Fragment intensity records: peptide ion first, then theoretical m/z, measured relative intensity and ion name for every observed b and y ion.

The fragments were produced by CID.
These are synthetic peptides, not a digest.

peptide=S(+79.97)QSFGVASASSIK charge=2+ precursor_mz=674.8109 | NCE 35
mass_to_charge:819.457 height:100 ann:y9; mass_to_charge:663.367 height:82 ann:y7;
mass_to_charge:592.330 height:37 ann:y6; mass_to_charge:966.525 height:26 ann:y10;
mass_to_charge:1053.557 height:25 ann:y11; mass_to_charge:296.064 height:19 ann:b2;
mass_to_charge:434.261 height:17 ann:y4; mass_to_charge:762.436 height:17 ann:y8;
mass_to_charge:505.298 height:14 ann:y5; mass_to_charge:347.229 height:12 ann:y3;
mass_to_charge:483.766 height:12 ann:y10^2; mass_to_charge:383.096 height:10 ann:b3;
mass_to_charge:530.165 height:7 ann:b4; mass_to_charge:587.186 height:6 ann:b5;
mass_to_charge:757.292 height:5 ann:b7; mass_to_charge:1002.393 height:5 ann:b10;
mass_to_charge:1202.509 height:5 ann:b12; mass_to_charge:260.197 height:3 ann:y2;
mass_to_charge:527.282 height:3 ann:y11^2; mass_to_charge:844.324 height:3 ann:b8;
mass_to_charge:915.361 height:3 ann:b9; mass_to_charge:296.669 height:2 ann:y6^2;
mass_to_charge:686.255 height:2 ann:b6; mass_to_charge:332.187 height:1 ann:y7^2;
mass_to_charge:591.312 height:1 ann:y12^2

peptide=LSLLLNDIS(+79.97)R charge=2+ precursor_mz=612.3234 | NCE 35
mass_to_charge:684.271 height:100 ann:y5; mass_to_charge:797.355 height:96 ann:y6;
mass_to_charge:512.265 height:88 ann:y8^2; mass_to_charge:540.376 height:80 ann:b5;
mass_to_charge:570.228 height:74 ann:y4; mass_to_charge:427.292 height:73 ann:b4;
mass_to_charge:555.781 height:65 ann:y9^2; mass_to_charge:399.181 height:45 ann:y6^2;
mass_to_charge:910.439 height:44 ann:y7; mass_to_charge:314.207 height:43 ann:b3;
mass_to_charge:455.201 height:28 ann:y3; mass_to_charge:342.117 height:26 ann:y2;
mass_to_charge:1023.523 height:18 ann:y8; mass_to_charge:654.419 height:16 ann:b6;
mass_to_charge:769.445 height:15 ann:b7; mass_to_charge:201.123 height:13 ann:b2;
mass_to_charge:175.119 height:12 ann:y1; mass_to_charge:1049.528 height:12 ann:b9;
mass_to_charge:882.529 height:11 ann:b8; mass_to_charge:342.639 height:5 ann:y5^2;
mass_to_charge:1110.555 height:2 ann:y9

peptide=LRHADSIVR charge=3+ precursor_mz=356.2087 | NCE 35
mass_to_charge:297.161 height:100 ann:b5^2; mass_to_charge:274.187 height:80 ann:y2;
mass_to_charge:474.303 height:68 ann:y4; mass_to_charge:407.251 height:40 ann:b3;
mass_to_charge:340.677 height:34 ann:b6^2; mass_to_charge:589.330 height:21 ann:y5;
mass_to_charge:387.271 height:20 ann:y3; mass_to_charge:397.219 height:18 ann:b7^2;
mass_to_charge:239.648 height:17 ann:b4^2; mass_to_charge:175.119 height:13 ann:y1;
mass_to_charge:204.129 height:13 ann:b3^2; mass_to_charge:477.267 height:13 ann:y8^2;
mass_to_charge:270.192 height:11 ann:b2; mass_to_charge:399.217 height:10 ann:y7^2;
mass_to_charge:478.288 height:9 ann:b4; mass_to_charge:680.347 height:7 ann:b6;
mass_to_charge:446.754 height:5 ann:b8^2; mass_to_charge:593.315 height:5 ann:b5;
mass_to_charge:660.367 height:5 ann:y6; mass_to_charge:330.687 height:3 ann:y6^2;
mass_to_charge:194.139 height:2 ann:y3^2; mass_to_charge:237.655 height:2 ann:y4^2;
mass_to_charge:295.169 height:2 ann:y5^2

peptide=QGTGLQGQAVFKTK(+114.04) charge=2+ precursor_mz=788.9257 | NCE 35
mass_to_charge:637.367 height:100 ann:y4; mass_to_charge:490.298 height:62 ann:y3;
mass_to_charge:992.552 height:56 ann:y8; mass_to_charge:362.203 height:53 ann:y2;
mass_to_charge:736.435 height:45 ann:y5; mass_to_charge:807.472 height:43 ann:y6;
mass_to_charge:261.156 height:20 ann:y1; mass_to_charge:770.379 height:20 ann:b8;
mass_to_charge:1120.611 height:19 ann:y9; mass_to_charge:696.386 height:16 ann:y12^2;
mass_to_charge:940.485 height:14 ann:b10; mass_to_charge:645.862 height:10 ann:y11^2;
mass_to_charge:724.896 height:10 ann:y13^2; mass_to_charge:1087.553 height:10 ann:b11;
mass_to_charge:457.241 height:7 ann:b5; mass_to_charge:585.299 height:7 ann:b6;
mass_to_charge:642.321 height:7 ann:b7; mass_to_charge:1215.648 height:7 ann:b12;
mass_to_charge:344.156 height:6 ann:b4; mass_to_charge:560.809 height:6 ann:y9^2;
mass_to_charge:617.351 height:6 ann:y10^2; mass_to_charge:935.531 height:6 ann:y7;
mass_to_charge:1290.716 height:6 ann:y11; mass_to_charge:1316.696 height:6 ann:b13;
mass_to_charge:608.328 height:5 ann:b12^2; mass_to_charge:287.135 height:2 ann:b3;
mass_to_charge:841.416 height:2 ann:b9; mass_to_charge:1233.695 height:2 ann:y10;
mass_to_charge:468.269 height:1 ann:y7^2; mass_to_charge:496.780 height:1 ann:y8^2

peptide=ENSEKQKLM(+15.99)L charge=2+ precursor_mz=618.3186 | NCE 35
mass_to_charge:552.771 height:100 ann:b9^2; mass_to_charge:520.316 height:85 ann:y4;
mass_to_charge:553.797 height:85 ann:y9^2; mass_to_charge:496.776 height:54 ann:y8^2;
mass_to_charge:648.375 height:54 ann:y5; mass_to_charge:776.470 height:50 ann:y6;
mass_to_charge:279.137 height:38 ann:y2; mass_to_charge:957.500 height:38 ann:b8;
mass_to_charge:392.221 height:31 ann:y3; mass_to_charge:844.416 height:31 ann:b7;
mass_to_charge:992.544 height:27 ann:y8; mass_to_charge:479.254 height:23 ann:b8^2;
mass_to_charge:905.512 height:15 ann:y7; mass_to_charge:588.262 height:12 ann:b5;
mass_to_charge:716.321 height:12 ann:b6; mass_to_charge:244.093 height:8 ann:b2;
mass_to_charge:331.125 height:8 ann:b3; mass_to_charge:388.739 height:8 ann:y6^2;
mass_to_charge:453.260 height:8 ann:y7^2; mass_to_charge:460.167 height:4 ann:b4